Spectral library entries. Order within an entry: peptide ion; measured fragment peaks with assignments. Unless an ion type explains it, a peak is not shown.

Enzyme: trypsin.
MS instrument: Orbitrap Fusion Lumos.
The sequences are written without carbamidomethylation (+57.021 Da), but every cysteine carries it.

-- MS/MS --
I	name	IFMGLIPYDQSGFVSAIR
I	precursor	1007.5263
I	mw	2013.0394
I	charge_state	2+
Ion m/z;Relative;Annotation
120.081;0.037;F immonium
175.119;0.037;y1
189.069;0.028;MG internal
199.180;0.011;LI-CO internal
227.174;0.016;LI internal
233.165;0.059;a2
244.092;0.013;DQ internal
251.120;0.019;FM-CO internal
261.159;0.051;b2
279.116;0.024;FM internal
284.197;0.057;GLI internal
302.153;0.109;MGL internal
336.136;0.089;FMG internal
376.147;0.029;PYD internal
415.236;0.052;MGLI internal
421.225;0.096;a4
446.270;0.024;y4
449.220;0.134;b4
504.207;0.025;PYDQ internal
534.310;0.094;a5
545.340;0.011;y5
562.305;0.070;b5
749.435;0.030;y7
836.460;0.038;y8
946.504;0.013;y9-H2O
947.495;0.028;y9-NH3
964.520;0.173;y9
1079.542;0.054;y10
1242.611;0.038;y11
1322.643;0.037;b12
1339.661;1.000;y12
1452.743;0.084;y13
Chance of being right: 0.98

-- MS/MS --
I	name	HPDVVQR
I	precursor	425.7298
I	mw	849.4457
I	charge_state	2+
Ion m/z;Relative;Annotation
101.070;0.020;Q immonium
110.071;0.993;H immonium
112.086;0.017;R-NH3 immonium
158.092;0.027;y1-NH3
175.119;0.206;y1
185.091;0.060;PD-CO internal
207.123;0.018;a2
213.087;0.115;PD internal
217.107;0.021;b2-H2O
228.134;0.029;VQ internal
235.118;0.150;b2
286.150;0.058;y2-NH3
303.177;0.044;y2
312.155;0.079;PDV internal
332.135;0.085;b3-H2O
385.218;0.033;y3-NH3
402.245;0.084;y3
411.221;0.038;PDVV internal
431.206;0.018;b4-H2O
501.313;0.416;y4
548.281;0.020;b5
599.311;0.120;y5-NH3
616.340;0.343;y5
676.346;0.019;b6
696.364;0.056;y6-NH3
713.391;1.000;y6
Chance of being right: 0.99

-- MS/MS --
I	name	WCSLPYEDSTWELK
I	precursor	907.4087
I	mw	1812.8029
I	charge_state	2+
Ion m/z;Relative;Annotation
129.102;0.051;y1-H2O
130.086;0.030;y1-NH3
133.043;0.026;C(cam) immonium
136.075;0.046;Y immonium
147.113;0.060;y1
159.091;0.667;W immonium
173.128;0.028;SL-CO internal
201.122;0.021;SL internal
211.145;0.020;LP internal
230.060;0.030;CS-H2O internal
233.128;0.117;PY-CO internal
243.135;0.015;EL internal
248.070;0.044;CS internal
260.196;0.093;y2
261.123;0.089;PY internal
316.129;0.050;WE internal
319.122;0.180;a2
343.140;0.501;CSL-H2O internal
347.116;0.349;b2
361.153;0.045;CSL internal
371.227;0.062;y3-H2O
389.238;0.045;y3
390.166;0.126;PYE internal
416.135;0.346;b3-H2O
434.149;0.268;b3
504.211;0.028;STWE internal
505.193;0.292;PYED internal
529.220;0.075;b4-H2O
575.316;0.162;y4
592.227;0.048;PYEDS internal
676.367;0.082;y5
693.275;0.064;PYEDST internal
763.395;0.165;y6
878.416;0.077;y7
1007.473;0.078;y8
1170.532;0.118;y9
1249.579;0.052;y10-H2O
1250.565;0.028;y10-NH3
1267.580;1.000;y10
1467.714;0.059;y12
Chance of being right: 0.99

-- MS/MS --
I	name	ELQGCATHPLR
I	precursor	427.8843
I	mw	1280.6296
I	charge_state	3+
Ion m/z;Relative;Annotation
101.071;0.239;Q immonium
102.054;0.070;a1
110.071;0.297;H immonium
112.087;0.021;R-NH3 immonium
133.043;0.090;C(cam) immonium
158.092;0.039;y1-NH3
175.119;0.282;y1
186.087;0.068;QG internal
190.063;0.031;GC-CO internal
193.131;0.028;y3++
215.139;0.344;a2
218.059;0.065;GC internal
225.122;0.134;b2-H2O
239.114;0.037;TH internal
242.149;0.049;LQ internal
243.133;0.035;b2
261.661;0.156;y4++
288.201;0.042;y2
312.184;0.056;y5++
346.116;0.039;QGC internal
353.182;0.077;b3-H2O
368.229;0.075;y3-NH3
385.255;1.000;y3
447.224;0.038;y8-H2O++
511.255;0.167;y9-H2O++
522.314;0.402;y4
623.361;0.352;y5
694.396;0.516;y6
854.428;0.060;y7
911.446;0.304;y8
1022.489;0.424;y9-NH3
Chance of being right: 0.99

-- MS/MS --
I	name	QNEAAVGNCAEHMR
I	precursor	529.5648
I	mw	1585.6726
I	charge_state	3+
Ion m/z;Relative;Annotation
101.071;0.044;a1
102.055;0.060;E immonium
110.071;0.025;H immonium
115.086;0.011;AA-CO internal
129.102;0.021;VG-CO internal
133.043;0.067;C(cam) immonium
143.081;0.013;AA internal
143.118;0.086;AV-CO internal
157.097;0.011;VG internal
171.113;0.030;AV internal
172.072;0.047;GN internal
173.091;0.016;EA-CO internal
175.119;0.088;y1
183.076;0.010;EA-H2O internal
201.087;0.028;EA internal
222.113;0.026;y3++
225.098;0.059;b2-H2O
226.082;0.122;b2-NH3
228.134;0.010;AVG internal
243.108;0.042;b2
244.092;0.027;NE internal
267.109;0.016;EH internal
271.139;0.016;VGN internal
272.123;0.035;EAA internal
306.159;0.119;y2
315.129;0.022;NEA internal
322.152;0.016;y5++
332.102;0.024;GNC internal
354.140;0.034;b3-H2O
355.124;0.174;b3-NH3
386.164;0.022;NEAA internal
425.176;0.052;b4-H2O
426.159;0.145;b4-NH3
443.218;0.187;y3
478.693;0.013;y8-H2O++
496.214;0.132;b5-H2O
554.250;0.019;y4-H2O
555.233;0.029;y4-NH3
595.280;0.084;b6-H2O
626.271;0.012;y5-NH3
643.297;0.296;y5
652.304;0.041;b7-H2O
653.292;0.029;b7-NH3
766.343;0.052;b8-H2O
786.308;0.036;y6-NH3
803.326;0.372;y6
900.347;0.036;y7-NH3
917.370;0.210;y7
957.365;0.257;y8-NH3
974.390;1.000;y8
1073.459;0.302;y9
1127.470;0.041;y10-NH3
1197.514;0.017;y11-H2O
1215.530;0.087;y11
1326.567;0.031;y12-H2O
1344.581;0.023;y12
Chance of being right: 0.99